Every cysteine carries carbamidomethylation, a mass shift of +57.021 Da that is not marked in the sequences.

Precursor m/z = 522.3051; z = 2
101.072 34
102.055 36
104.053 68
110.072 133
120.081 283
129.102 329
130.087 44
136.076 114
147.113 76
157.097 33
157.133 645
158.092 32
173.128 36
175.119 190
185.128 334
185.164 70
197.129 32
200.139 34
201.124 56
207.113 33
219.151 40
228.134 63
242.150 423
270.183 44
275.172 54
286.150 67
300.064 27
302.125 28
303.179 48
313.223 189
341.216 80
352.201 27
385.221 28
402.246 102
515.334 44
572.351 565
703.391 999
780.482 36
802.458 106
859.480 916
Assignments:
ion	m/z
y1+	175.119
y2+	303.179
y3+	402.246
y4+	515.334
y5+	572.351
y6+	703.391
y6++	352.201
y7+	802.458
y8+	859.480
b2+	185.128
b3+	242.150
b4+	341.216
y1-NH3+	158.092
y2-NH3+	286.150
y3-NH3+	385.221
a2+	157.133
a4+	313.223
internal GV-CO	129.102
internal GV	157.097
internal VQ-CO	200.139
internal VQ	228.134
internal LGV	270.183
Imm-Q	101.072
Imm-M	104.053
Proposed peptide: ALGVMGLVQR
Certainty: near certain, 99%
Chemical formula: C45H82N14O12S; Theoretical neutral mass: 1042.5957 Da; Mass error: -0.1 ppm; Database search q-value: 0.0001; From protein: Hormone-sensitive lipase (Lipe, P54310); Organism: Mus musculus; Order not shown by the fragments: A1-L2

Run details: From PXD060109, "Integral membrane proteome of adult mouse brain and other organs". The analysed material came from Mus musculus. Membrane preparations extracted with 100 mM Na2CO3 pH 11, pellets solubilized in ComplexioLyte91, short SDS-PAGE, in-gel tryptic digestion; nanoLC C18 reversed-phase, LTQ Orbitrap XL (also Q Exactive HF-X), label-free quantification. Sample details: genotype: wild type; material: intestine; extract: integral membrane fraction (carbonate-extracted); time: adult. The proteins were cleaved with trypsin.